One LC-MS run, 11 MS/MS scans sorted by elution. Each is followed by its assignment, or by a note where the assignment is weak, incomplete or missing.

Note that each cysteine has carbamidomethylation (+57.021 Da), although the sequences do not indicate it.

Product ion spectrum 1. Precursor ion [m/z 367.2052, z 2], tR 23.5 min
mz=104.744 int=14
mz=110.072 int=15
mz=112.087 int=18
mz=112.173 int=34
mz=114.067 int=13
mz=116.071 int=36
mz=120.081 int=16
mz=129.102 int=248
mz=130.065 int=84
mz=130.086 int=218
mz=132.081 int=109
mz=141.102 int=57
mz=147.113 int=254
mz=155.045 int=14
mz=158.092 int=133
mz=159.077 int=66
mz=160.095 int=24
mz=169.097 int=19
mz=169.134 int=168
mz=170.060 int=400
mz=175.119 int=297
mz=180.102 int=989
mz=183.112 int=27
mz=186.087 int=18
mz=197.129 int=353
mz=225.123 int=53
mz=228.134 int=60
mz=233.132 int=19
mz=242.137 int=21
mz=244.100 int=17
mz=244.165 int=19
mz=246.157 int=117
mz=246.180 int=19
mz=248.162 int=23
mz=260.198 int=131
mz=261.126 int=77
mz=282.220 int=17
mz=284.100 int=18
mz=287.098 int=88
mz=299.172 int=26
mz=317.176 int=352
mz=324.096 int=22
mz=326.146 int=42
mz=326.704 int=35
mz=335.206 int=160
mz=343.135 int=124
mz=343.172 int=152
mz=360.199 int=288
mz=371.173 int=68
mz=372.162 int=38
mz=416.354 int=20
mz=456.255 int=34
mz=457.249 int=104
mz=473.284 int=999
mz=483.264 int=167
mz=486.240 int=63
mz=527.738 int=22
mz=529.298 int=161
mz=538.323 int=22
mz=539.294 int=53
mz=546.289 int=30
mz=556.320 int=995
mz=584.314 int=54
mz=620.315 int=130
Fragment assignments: y5 473.28 | y6-CH4SO 556.32 | b2-CH4SO 197.13 | y1 175.12 | precursor-CH4SO++ 335.21 | y1-NH3 158.09 | y6 620.32 | y2 246.16 | b2 261.13 | b4-H2O 371.17 | internal-GAV 228.13 | y5-NH3 456.26 | internal-GAVA 299.17 | a2 233.13 | imm R-NH3 112.09
Plausible peptides:
- IM(ox)GAVAR (55%)
- another sequence or form (45%)

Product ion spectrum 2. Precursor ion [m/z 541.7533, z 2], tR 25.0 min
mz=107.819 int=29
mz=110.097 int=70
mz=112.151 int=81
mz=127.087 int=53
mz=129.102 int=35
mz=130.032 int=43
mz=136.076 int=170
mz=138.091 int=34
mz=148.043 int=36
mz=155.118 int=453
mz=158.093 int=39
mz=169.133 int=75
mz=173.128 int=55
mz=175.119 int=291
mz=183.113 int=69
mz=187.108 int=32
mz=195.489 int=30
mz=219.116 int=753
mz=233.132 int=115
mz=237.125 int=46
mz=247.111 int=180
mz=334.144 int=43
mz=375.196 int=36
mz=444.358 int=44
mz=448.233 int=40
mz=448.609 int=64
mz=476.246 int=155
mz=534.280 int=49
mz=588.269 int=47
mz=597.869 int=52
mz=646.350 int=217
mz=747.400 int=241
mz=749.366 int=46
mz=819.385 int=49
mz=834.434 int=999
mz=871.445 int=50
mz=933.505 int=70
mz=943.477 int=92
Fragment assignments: y1 175.12 | y6 749.37 | b3 334.14 | y1-NH3 158.09 | b2 187.11
Plausible peptides:
- VSM(ox)INESMR (30%)
- another sequence or form (70%)
Looks chimeric with: M(ox)VSTGITAER [z=2] - b2 247.11 | y3 375.20 | y4 476.25 | y6 646.35 | y7 747.40 | y8 834.43 | y9 933.51

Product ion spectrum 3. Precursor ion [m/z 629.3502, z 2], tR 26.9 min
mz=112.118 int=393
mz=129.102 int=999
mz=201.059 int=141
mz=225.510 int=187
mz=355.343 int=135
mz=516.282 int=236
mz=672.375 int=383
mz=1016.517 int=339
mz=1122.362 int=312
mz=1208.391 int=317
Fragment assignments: y6 672.38 | y9 1016.52 | y4 516.28
Plausible peptides:
- KLTQDGVNNIR (90%)
Modified residues: none | Elemental formula: C52H92N18O18 | Mass error: +1.7 ppm

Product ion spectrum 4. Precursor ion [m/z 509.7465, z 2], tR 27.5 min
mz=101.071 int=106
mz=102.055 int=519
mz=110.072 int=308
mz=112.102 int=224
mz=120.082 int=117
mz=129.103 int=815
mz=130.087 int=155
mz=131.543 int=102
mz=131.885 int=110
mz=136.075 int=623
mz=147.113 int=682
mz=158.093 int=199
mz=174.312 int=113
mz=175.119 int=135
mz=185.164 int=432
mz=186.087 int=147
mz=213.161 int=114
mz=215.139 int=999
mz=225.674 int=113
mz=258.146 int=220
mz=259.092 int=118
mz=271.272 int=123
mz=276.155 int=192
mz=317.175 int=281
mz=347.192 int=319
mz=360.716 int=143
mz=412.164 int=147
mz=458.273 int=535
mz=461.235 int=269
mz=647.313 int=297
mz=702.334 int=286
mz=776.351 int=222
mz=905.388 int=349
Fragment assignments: a2 215.14 | y1-H2O 129.10 | y1 147.11 | imm E 102.06 | y3 347.19 | y5 647.31 | y4 461.24 | y6 776.35 | y2-H2O 258.15 | y2 276.16 | y1-NH3 130.09
Plausible peptides:
- LEEWNAEK (99%)
Modified residues: none | Elemental formula: C45H67N11O16 | Mass error: +1.7 ppm

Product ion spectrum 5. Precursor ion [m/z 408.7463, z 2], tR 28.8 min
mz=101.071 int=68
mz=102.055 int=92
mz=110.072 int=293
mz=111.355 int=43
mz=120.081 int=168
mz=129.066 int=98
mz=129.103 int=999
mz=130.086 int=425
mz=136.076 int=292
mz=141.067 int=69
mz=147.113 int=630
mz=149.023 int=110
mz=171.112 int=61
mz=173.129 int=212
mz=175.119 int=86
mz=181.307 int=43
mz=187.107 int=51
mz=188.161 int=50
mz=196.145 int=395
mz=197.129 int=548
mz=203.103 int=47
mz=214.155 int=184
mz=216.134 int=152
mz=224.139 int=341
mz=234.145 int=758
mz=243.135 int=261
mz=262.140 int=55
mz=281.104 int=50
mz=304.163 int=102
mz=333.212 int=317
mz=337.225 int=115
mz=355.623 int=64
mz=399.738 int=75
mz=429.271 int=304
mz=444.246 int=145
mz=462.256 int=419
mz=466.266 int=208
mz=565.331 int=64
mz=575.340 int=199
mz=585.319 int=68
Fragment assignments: y1-H2O 129.10 | y2 234.15 | y1 147.11 | y1-NH3 130.09 | y4 462.26 | b2-H2O 224.14 | y3 333.21 | internal-LE 243.14 | b4-H2O 466.27 | y5 575.34 | a2 214.16 | y2-H2O 216.13 | y4-H2O 444.25 | b3-H2O 337.23 | imm E 102.06 | precursor-H2O++ 399.74 | a1 101.07 | b5-H2O 565.33 | internal-VS 187.11
Plausible peptides:
- QLLEVSK (95%)
Modified residues: none | Elemental formula: C36H65N9O12 | Mass error: +3.4 ppm

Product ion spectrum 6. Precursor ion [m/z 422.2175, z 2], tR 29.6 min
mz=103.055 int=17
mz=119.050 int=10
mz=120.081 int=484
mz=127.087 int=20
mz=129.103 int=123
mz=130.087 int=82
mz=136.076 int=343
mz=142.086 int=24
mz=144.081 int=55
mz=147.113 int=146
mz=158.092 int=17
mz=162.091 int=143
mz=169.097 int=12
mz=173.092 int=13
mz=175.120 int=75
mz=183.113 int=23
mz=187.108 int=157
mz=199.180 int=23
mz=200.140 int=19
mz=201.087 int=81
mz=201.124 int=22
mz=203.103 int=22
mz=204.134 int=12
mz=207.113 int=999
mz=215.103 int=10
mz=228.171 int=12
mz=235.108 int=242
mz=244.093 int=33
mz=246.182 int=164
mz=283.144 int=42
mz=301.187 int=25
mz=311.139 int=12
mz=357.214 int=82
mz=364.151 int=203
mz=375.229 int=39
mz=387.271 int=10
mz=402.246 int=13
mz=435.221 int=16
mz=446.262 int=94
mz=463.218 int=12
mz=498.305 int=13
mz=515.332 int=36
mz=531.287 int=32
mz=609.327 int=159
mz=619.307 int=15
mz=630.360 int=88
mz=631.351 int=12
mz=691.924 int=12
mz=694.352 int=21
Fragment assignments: a2 207.11 | imm F 120.08 | imm Y 136.08 | b2 235.11 | internal-YAE 364.15 | y2 246.18 | y5 609.33 | y1 147.11 | y1-H2O 129.10 | y4 446.26 | y1-NH3 130.09 | y3-H2O 357.21 | internal-AE 201.09 | internal-FY-CO 283.14 | y3 375.23 | internal-AE-CO 173.09 | internal-FY 311.14 | y2-H2O 228.17 | internal-YAEV 463.22
Plausible peptides:
- SFYAEVK (90%)
Modified residues: none | Elemental formula: C40H58N8O12 | Mass error: +3.6 ppm

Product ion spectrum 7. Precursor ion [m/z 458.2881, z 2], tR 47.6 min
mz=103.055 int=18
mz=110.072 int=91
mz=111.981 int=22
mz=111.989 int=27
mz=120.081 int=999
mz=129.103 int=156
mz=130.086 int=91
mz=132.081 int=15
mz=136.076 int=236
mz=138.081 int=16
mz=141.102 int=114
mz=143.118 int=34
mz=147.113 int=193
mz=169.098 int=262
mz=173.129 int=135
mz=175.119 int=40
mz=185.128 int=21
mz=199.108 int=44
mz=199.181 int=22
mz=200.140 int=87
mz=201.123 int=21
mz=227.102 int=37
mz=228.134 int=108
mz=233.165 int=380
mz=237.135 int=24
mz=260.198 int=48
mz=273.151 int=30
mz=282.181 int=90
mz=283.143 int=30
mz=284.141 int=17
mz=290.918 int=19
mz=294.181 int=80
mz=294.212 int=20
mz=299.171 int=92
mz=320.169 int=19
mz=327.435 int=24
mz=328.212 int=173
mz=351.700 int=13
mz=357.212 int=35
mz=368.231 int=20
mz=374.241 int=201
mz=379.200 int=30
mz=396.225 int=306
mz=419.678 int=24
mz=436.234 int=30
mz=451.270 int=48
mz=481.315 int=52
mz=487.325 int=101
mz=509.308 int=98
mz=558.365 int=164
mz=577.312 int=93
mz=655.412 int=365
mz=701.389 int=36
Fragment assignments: imm F 120.08 | a2 233.17 | y6 655.41 | internal-PAIN 396.23 | internal-PA 169.10 | y3 374.24 | y1 147.11 | y6++ 328.21 | y5 558.37 | y1-H2O 129.10 | internal-PA-CO 141.10 | internal-IN 228.13 | y4 487.33 | internal-PAINI 509.31 | internal-AIN 299.17 | y1-NH3 130.09 | internal-PAI 282.18 | internal-IN-CO 200.14 | y2 260.20 | y3-NH3 357.21 | internal-AI 185.13
Plausible peptides:
- LFPAINIK (50%)
- IFPAINIK (50%)
These differ only by I and L, which have the same mass.

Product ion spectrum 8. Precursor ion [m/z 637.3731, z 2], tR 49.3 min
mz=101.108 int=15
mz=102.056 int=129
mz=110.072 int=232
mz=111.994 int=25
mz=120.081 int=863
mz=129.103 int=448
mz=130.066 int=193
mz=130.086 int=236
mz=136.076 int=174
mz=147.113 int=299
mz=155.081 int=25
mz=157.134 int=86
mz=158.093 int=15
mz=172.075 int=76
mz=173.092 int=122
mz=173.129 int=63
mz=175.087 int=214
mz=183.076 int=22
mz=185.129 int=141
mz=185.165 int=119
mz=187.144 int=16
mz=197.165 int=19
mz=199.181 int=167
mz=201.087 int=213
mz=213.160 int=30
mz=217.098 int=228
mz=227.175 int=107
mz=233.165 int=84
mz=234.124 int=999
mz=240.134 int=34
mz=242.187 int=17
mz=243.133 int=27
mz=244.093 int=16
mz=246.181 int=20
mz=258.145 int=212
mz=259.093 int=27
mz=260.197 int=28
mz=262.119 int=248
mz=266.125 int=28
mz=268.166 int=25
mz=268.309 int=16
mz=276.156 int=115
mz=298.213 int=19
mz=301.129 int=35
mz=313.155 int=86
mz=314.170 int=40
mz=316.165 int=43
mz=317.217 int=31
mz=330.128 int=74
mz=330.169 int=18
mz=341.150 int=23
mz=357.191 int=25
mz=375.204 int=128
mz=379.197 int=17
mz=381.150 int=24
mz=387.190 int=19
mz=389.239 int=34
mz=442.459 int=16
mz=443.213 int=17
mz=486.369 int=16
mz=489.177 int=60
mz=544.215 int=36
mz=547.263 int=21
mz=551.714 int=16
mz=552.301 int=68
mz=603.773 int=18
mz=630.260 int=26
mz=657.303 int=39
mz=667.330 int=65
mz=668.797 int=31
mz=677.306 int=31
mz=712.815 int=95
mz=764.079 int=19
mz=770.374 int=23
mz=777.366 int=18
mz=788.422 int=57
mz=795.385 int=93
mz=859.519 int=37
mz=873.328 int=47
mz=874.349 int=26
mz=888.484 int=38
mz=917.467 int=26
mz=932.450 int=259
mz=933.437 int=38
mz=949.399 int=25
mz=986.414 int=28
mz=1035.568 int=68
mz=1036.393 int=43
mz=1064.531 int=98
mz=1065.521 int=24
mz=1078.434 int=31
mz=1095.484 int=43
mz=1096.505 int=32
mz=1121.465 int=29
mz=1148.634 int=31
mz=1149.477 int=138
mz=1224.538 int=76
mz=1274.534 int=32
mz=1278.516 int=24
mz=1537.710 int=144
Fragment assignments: y1-H2O 129.10 | y1 147.11 | y1-NH3 130.09 | b2 201.09 | a1 102.06 | a2 173.09 | b3 314.17 | y9 859.52 | y3 317.22 | b2-H2O 183.08 | y2 246.18 | imm K 101.11
Plausible peptides:
- EALTSALTAVAVK (45%)
- another sequence or form (55%)
Looks chimeric with: NFILAEEYHQDYLEK [z=3] - b2 262.12 | y2 276.16 | b3 375.20 | y3 389.24 | y4 552.30 | y5 667.33 | y6 795.39 | y7 932.45 | y12 1537.71

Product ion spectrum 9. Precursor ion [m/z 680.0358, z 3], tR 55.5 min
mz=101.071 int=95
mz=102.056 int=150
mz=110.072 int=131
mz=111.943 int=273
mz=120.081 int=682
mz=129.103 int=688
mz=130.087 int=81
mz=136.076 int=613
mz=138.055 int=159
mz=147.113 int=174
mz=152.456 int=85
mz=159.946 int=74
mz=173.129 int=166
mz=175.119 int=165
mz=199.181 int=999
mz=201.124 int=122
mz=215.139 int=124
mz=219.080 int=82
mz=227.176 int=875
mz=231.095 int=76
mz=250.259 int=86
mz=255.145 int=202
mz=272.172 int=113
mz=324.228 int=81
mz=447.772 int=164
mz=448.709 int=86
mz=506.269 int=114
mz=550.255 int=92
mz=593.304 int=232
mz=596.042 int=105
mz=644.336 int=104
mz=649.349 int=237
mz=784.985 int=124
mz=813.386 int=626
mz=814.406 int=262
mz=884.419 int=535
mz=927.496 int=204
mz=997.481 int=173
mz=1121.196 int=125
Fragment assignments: -
Plausible peptides: unidentified

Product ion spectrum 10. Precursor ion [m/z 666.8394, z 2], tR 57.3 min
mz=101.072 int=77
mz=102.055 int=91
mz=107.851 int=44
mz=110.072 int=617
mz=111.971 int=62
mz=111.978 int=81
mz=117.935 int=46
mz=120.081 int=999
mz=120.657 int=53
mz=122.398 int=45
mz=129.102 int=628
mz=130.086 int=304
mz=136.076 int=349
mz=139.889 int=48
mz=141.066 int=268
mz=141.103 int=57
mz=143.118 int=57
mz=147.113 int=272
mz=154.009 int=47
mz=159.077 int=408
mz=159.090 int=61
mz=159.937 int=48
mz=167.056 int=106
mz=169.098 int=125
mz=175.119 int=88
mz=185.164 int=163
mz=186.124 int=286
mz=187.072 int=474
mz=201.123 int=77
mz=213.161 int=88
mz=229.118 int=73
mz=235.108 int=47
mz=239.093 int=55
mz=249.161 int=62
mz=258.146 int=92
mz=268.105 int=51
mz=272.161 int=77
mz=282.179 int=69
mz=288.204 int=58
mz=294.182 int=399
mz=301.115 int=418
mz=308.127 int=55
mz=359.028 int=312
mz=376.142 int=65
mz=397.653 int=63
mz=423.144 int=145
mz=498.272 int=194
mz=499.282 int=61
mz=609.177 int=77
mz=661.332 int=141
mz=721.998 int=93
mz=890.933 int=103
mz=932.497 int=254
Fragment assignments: -
Plausible peptides: no reliable match

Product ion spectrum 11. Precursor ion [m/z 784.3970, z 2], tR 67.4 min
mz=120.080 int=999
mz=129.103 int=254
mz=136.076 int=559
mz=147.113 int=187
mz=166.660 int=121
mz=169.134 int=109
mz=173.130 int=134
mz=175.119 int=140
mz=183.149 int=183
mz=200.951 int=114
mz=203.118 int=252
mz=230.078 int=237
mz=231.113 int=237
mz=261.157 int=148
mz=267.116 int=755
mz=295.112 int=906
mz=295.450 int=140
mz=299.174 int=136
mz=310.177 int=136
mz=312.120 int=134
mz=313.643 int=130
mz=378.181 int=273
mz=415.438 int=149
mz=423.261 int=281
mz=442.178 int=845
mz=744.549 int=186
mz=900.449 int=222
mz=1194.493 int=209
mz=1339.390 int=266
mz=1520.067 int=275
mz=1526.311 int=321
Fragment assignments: imm F 120.08 | b2 295.11 | b3 442.18 | a2 267.12 | imm Y 136.08 | y3 423.26 | b3-CH4SO 378.18 | y1-H2O 129.10 | b2-CH4SO 231.11 | y8 900.45 | y1 147.11 | y2 310.18
Plausible peptides:
- M(ox)FFLIADAGYLYK (80%)
- another sequence or form (20%)

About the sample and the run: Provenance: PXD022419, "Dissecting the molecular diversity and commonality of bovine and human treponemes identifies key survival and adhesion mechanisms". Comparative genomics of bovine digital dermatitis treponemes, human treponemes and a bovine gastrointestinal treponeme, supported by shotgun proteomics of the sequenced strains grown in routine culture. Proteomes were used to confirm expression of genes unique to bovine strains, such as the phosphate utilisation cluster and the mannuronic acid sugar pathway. Sample conditions: organism: Treponema pedis; material: cell pellet. The digestion used trypsin. Source instrument: Q Exactive.